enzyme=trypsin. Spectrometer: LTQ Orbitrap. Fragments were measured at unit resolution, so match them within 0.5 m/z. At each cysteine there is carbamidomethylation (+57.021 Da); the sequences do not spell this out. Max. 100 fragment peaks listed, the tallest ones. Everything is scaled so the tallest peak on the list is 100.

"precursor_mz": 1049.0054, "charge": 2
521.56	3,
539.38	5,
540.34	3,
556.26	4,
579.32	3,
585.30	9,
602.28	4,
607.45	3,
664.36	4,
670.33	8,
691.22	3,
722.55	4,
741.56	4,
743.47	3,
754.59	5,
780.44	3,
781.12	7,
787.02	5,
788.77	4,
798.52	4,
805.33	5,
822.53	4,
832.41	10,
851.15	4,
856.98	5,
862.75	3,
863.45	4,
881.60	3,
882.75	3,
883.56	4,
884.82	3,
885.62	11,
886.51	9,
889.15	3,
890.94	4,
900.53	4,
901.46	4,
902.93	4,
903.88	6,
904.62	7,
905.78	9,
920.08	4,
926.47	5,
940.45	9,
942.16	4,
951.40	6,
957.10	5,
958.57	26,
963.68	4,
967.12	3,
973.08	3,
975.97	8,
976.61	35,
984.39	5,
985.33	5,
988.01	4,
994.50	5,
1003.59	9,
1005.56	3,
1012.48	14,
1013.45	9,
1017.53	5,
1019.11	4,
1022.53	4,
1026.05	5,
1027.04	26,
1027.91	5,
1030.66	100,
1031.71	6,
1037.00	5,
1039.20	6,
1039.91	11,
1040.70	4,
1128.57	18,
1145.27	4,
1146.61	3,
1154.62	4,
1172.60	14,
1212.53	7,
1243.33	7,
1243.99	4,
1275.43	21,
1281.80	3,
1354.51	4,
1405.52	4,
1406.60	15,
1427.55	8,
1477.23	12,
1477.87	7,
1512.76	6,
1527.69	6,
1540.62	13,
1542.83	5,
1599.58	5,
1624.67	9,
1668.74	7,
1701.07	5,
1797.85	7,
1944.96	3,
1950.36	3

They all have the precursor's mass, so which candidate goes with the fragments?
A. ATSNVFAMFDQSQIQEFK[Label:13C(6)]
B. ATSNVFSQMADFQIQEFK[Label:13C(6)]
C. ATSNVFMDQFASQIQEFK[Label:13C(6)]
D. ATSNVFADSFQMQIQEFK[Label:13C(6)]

Result: A, ATSNVFAMFDQSQIQEFK[Label:13C(6)]. Matching b and y ions: 18 for A, 12 for B, 14 for C and 14 for D.

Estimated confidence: 99%
Identified fragments: 1275.43 [y10]; 1128.57 [y9]; 1406.60 [y11]; 1540.62 [b14]; 1039.91 [p-H2O++]; 1013.45 [y8]; 1624.67 [y13]; 670.33 [y5]; 1427.55 [b13]; 1668.74 [b15]; 1212.53 [b11]; 1797.85 [b16]; 951.40 [b9-H2O]; 805.33 [b8-NH3]; 798.52 [y6]; 602.28 [b6-H2O]; 780.44 [y6-H2O]; 691.22 [b7]